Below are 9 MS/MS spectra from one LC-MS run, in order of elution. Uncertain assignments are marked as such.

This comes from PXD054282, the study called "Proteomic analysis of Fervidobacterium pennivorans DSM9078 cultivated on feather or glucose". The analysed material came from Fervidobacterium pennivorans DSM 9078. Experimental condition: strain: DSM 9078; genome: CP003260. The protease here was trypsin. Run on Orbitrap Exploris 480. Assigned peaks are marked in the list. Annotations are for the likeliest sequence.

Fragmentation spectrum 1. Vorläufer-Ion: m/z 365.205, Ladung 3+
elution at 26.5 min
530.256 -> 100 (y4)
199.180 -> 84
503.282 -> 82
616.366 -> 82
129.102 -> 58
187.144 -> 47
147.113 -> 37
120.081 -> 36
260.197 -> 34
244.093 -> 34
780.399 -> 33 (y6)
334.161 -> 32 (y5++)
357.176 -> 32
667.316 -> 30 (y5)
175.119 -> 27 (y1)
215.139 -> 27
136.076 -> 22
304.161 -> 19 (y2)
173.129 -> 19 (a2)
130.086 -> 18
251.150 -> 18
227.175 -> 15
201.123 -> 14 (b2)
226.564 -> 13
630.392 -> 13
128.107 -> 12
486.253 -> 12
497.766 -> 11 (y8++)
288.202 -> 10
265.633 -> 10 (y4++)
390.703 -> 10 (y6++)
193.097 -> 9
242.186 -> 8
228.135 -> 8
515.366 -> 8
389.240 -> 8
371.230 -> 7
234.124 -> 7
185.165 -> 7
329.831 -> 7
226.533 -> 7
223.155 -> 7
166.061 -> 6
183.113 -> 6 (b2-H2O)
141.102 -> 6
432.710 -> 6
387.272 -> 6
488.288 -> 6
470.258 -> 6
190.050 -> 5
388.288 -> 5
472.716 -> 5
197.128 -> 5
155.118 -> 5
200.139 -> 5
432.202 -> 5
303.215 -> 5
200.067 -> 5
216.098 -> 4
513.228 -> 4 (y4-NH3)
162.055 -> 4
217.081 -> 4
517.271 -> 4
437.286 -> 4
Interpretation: VTILHPEER
ID confidence: 99%
Competing matches: none in contention
Explained intensity: 27%; Bond coverage: 7 of 8; Taxon: Fervidobacterium pennivorans

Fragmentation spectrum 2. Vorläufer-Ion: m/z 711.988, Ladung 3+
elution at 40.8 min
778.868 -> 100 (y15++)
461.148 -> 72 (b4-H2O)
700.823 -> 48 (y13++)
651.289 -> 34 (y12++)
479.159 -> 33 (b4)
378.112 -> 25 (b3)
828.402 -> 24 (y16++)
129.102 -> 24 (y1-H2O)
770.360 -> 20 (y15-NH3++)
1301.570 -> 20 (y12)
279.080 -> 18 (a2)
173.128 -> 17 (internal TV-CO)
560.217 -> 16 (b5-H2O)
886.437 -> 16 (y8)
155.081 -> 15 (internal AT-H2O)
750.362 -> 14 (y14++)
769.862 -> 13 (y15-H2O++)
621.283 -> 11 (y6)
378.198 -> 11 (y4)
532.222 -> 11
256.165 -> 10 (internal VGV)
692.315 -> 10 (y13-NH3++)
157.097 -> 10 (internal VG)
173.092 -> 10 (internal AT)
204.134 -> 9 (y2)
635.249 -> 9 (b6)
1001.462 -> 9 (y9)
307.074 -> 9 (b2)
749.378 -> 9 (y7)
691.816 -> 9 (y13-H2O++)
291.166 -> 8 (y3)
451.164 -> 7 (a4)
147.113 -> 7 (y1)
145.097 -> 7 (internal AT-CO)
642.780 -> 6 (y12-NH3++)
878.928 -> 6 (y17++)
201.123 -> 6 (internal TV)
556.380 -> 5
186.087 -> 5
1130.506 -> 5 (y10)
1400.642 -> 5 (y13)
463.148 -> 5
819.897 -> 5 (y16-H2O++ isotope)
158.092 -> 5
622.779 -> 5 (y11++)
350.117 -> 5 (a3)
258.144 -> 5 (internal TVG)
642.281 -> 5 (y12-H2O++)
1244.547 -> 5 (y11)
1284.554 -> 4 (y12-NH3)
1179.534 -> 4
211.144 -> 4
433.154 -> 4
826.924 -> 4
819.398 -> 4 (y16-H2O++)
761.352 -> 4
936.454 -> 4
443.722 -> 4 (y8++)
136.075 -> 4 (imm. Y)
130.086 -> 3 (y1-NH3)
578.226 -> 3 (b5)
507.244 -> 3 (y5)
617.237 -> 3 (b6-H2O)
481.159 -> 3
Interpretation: C[Pyro-carbamidomethyl]YATVGVVGNEDHKNESSGK
ID confidence: 75%
Competing matches: none in contention

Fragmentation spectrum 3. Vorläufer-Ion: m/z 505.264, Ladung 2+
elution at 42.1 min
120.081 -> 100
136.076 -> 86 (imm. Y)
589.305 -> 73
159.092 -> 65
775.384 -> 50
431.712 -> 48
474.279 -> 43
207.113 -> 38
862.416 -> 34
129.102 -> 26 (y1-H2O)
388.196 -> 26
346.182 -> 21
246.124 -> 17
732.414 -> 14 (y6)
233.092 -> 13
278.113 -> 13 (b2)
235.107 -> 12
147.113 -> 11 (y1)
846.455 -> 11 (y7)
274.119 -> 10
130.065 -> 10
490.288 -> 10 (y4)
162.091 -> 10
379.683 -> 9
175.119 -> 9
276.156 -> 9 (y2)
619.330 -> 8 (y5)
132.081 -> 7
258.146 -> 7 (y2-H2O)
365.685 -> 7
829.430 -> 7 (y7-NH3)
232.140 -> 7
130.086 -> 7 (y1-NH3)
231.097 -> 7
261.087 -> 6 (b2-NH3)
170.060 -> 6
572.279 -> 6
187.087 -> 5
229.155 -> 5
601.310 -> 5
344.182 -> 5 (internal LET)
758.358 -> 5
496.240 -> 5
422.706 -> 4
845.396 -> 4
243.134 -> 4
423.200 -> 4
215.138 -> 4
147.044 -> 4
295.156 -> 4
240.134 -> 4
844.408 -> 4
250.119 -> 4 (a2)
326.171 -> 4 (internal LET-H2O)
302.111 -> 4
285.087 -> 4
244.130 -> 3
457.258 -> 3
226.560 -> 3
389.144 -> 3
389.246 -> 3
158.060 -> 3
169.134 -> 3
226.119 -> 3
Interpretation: YNLETIEK
ID confidence: 98%
Competing matches: none in contention
Explained intensity: 24%; Bond coverage: 6 of 7; Taxon: Fervidobacterium pennivorans

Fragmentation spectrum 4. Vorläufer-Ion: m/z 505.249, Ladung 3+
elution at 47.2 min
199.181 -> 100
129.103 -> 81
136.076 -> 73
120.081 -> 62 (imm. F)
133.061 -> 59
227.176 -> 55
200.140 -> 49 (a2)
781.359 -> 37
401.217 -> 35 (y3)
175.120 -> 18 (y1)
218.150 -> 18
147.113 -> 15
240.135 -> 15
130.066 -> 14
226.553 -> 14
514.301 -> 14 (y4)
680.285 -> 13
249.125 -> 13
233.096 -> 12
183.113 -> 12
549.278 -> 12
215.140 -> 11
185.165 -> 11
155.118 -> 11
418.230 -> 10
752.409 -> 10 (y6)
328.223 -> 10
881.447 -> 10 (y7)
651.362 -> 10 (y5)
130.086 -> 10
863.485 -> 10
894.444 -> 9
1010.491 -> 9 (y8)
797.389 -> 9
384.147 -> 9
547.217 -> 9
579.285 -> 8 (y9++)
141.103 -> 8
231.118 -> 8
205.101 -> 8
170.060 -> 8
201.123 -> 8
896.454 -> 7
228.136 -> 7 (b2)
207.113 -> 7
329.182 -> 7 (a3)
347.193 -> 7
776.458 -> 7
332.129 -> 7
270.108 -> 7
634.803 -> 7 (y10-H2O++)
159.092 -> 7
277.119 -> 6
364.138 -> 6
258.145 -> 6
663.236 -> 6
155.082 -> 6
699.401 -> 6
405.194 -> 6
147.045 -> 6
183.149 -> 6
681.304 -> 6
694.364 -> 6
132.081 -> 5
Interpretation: NIEFEETHLPER
ID confidence: 99%
Competing matches: none in contention
Explained intensity: 23%; Bond coverage: 9 of 11; Taxon: Fervidobacterium pennivorans

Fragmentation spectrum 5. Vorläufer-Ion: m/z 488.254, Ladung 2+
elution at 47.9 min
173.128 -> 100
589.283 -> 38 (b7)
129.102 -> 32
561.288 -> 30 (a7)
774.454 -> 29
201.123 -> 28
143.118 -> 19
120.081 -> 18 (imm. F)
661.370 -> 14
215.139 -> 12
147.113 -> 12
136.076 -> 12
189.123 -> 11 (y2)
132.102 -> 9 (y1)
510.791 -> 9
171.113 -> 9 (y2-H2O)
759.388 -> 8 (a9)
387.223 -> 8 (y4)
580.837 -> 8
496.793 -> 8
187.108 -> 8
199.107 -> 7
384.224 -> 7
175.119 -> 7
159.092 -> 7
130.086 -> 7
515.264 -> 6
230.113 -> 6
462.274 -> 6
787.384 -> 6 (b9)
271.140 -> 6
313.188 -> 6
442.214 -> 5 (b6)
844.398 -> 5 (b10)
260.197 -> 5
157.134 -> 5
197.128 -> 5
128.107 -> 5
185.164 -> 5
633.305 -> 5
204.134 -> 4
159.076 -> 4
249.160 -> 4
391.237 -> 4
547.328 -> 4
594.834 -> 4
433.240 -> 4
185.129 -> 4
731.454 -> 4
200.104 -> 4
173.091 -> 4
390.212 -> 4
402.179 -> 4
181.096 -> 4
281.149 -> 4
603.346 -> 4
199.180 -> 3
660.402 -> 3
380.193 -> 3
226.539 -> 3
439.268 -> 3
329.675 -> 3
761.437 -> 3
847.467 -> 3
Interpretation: GRGGGGFPTGL
ID confidence: 65%
Competing matches: none in contention

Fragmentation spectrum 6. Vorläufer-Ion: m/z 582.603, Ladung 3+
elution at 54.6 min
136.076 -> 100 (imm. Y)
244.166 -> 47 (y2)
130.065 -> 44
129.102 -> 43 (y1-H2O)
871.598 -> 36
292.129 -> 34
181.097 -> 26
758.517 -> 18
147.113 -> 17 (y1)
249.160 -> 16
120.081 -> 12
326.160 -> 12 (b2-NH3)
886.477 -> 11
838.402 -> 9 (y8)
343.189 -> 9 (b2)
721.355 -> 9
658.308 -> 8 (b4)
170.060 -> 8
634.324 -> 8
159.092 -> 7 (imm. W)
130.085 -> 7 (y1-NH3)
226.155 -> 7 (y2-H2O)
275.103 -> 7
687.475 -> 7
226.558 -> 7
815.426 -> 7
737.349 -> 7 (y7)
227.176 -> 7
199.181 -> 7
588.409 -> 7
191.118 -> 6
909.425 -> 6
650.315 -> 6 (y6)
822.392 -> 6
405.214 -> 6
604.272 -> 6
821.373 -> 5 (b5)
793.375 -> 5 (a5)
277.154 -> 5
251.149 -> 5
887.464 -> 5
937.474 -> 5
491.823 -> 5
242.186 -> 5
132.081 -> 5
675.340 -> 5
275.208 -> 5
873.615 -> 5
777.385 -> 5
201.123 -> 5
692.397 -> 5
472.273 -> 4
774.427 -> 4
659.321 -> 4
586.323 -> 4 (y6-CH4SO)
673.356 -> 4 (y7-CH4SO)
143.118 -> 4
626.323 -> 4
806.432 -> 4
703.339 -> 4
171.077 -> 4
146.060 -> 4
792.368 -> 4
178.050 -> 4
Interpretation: WRPW[Dioxidation]YSTSGTTM[Oxidation]PK
ID confidence: 85%
Competing matches: none in contention
Explained intensity: 42%; Bond coverage: 8 of 13; Taxon: Fervidobacterium pennivorans

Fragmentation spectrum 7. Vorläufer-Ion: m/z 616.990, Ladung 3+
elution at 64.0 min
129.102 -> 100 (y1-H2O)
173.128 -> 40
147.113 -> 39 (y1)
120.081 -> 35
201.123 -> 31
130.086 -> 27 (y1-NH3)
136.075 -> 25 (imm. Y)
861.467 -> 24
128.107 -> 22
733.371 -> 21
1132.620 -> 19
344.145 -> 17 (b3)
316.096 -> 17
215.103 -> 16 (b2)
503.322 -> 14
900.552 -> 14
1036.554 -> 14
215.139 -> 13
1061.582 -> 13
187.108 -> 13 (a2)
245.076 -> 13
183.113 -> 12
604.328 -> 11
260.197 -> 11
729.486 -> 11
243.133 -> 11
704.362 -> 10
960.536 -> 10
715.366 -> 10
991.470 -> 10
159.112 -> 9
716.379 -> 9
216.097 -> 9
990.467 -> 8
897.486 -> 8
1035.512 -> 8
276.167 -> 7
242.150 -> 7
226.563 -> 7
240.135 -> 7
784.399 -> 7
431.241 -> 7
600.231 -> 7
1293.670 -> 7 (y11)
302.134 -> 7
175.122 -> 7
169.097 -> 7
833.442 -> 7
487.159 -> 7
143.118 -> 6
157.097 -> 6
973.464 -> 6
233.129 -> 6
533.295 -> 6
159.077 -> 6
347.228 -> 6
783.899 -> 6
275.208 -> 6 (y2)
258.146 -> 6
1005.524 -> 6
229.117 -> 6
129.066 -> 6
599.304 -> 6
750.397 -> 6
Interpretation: VDEVIEQGEDYIIAKK
ID confidence: 90%
Competing matches: none in contention
Explained intensity: 29%; Bond coverage: 5 of 15; Taxon: Fervidobacterium pennivorans

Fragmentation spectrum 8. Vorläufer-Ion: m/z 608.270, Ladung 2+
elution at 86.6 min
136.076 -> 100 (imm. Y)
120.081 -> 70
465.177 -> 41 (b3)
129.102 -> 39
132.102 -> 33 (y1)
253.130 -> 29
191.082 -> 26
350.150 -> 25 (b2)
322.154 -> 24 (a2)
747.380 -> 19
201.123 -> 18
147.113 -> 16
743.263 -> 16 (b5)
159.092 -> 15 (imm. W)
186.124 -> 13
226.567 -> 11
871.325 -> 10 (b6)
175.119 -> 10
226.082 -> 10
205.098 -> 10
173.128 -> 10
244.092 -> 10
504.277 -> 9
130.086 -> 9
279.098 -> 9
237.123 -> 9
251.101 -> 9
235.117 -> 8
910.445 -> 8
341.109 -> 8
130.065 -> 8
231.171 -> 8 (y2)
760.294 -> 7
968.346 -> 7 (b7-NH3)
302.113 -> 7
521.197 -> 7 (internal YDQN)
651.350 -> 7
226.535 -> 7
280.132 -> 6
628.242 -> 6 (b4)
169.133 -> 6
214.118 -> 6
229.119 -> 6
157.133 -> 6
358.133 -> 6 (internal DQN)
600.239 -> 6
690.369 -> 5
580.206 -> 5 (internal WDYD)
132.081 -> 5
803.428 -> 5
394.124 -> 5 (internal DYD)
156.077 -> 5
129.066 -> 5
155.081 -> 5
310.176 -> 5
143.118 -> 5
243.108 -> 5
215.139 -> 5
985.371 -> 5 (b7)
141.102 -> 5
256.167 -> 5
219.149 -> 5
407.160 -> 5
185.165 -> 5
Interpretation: YWDYDQNVL
ID confidence: 99%
Competing matches: none in contention
Explained intensity: 38%; Bond coverage: 7 of 8; Taxon: Fervidobacterium pennivorans

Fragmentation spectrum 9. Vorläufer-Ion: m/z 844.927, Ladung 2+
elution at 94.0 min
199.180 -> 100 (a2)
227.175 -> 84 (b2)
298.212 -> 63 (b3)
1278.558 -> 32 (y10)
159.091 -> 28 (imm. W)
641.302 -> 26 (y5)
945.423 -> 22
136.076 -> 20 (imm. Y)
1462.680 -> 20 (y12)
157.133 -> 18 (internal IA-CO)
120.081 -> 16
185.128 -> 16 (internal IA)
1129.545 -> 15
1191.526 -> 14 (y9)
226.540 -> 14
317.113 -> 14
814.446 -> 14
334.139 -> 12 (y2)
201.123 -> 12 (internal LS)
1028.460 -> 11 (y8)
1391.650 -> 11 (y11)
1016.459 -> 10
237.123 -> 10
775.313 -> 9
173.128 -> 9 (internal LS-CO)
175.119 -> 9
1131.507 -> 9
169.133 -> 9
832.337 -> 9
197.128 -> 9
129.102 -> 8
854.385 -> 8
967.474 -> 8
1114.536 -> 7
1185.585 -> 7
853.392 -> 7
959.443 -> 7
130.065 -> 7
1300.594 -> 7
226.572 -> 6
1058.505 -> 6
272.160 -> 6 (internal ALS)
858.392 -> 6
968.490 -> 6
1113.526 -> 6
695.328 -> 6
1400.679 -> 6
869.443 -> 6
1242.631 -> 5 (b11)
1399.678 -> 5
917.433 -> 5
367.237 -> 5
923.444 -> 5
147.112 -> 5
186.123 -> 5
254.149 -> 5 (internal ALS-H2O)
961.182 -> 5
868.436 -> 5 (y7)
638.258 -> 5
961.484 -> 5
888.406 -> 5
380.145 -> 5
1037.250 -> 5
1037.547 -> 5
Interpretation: LIALSYC[Carbamidomethyl]NLHGLWE
ID confidence: 99%
Competing matches: none in contention
Explained intensity: 59%; Bond coverage: 9 of 13; Taxon: Fervidobacterium pennivorans